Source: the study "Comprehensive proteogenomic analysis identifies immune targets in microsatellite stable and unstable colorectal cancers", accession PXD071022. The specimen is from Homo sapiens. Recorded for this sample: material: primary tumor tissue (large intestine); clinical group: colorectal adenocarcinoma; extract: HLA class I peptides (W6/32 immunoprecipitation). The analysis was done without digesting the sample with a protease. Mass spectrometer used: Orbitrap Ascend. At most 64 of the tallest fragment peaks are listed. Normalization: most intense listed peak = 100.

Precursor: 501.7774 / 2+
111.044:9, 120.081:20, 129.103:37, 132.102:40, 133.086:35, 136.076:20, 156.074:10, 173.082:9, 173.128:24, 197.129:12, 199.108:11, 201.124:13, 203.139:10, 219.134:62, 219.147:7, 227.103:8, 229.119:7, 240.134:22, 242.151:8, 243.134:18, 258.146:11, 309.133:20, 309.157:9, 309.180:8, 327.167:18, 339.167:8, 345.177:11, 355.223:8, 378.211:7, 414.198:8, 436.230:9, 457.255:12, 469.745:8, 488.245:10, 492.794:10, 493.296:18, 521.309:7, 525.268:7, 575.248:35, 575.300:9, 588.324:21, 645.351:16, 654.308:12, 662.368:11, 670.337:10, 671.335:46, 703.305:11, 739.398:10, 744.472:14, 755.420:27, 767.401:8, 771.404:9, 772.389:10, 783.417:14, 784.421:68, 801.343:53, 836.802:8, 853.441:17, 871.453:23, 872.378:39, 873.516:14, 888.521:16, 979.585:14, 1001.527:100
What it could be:
#1 KESPTQISI 99%
Modifications: none | Monoisotopic mass: 1001.5393 Da | Mass error: +0.9 ppm | Share of listed intensity explained: 32% | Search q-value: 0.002 | Protein: Protein TASOR 2 (TASOR2, Q5VWN6) | Taxon: Homo sapiens | Residues the ladder does not order: K1-E2, P4-Q6
Fragment matches: y1+ (132.102), y2+ (219.134), b2+ (258.146), b3+ (345.177), b6+ (671.335), b7+ (784.421), b8+ (871.453), b8++ (436.230), y2-H2O+ (201.124), b2-H2O+ (240.134), b3-H2O+ (327.167), b5-H2O+ (525.268), b6-NH3+ (654.308), b7-NH3+ (767.401), b8-H2O+ (853.441), int(SPTQ) (414.198)